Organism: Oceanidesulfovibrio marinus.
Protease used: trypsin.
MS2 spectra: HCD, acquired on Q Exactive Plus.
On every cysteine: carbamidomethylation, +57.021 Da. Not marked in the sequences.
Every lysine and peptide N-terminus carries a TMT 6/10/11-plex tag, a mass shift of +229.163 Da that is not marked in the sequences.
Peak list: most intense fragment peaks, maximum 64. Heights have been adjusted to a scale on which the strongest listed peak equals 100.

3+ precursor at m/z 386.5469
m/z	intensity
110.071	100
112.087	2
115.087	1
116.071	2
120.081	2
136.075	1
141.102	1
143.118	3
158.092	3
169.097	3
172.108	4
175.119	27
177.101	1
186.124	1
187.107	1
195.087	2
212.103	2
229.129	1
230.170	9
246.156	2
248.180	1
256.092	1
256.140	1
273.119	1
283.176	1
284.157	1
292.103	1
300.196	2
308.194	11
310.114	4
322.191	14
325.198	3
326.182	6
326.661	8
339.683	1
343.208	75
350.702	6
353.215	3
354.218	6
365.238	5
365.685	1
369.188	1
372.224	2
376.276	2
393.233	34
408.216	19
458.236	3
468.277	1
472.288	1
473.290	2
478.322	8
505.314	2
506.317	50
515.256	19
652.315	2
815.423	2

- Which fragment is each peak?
  y1 +R 175.12
y2 +A 246.16
y3 +P 343.21
y3^2 172.11
y4 +D 458.24
y5 +G 515.26
y6 +H 652.32
y6^2 326.66
b1 +Y 393.23
b2 +L 506.32
b3^2 +H 322.19
b4^2 +G 350.70
b5 +D 815.42
b5^2 408.22
y1-17 158.09
y2-17 229.13
y3-18 325.20
y3-17 326.18
a1 365.24
a2 478.32
internal PA-28 141.10
internal PA 169.10
internal HG 195.09
internal HGD 310.11
imm H 110.07
imm R-17 112.09
imm Y 136.08
whole tag 230.17

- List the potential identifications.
  YLHGDPAR
Probability correct: 0.99

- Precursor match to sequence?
  Compared with the calculated m/z (386.5470), the error amounts to -0.3 ppm.

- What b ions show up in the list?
  b1, b2, b3, b4 and b5.

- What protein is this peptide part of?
  histidine kinase (E8L03_19240, A0ABX6NMK0), residues 515 to 522 (not unique: other genes encoding it, 1).

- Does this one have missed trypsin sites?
  None were missed.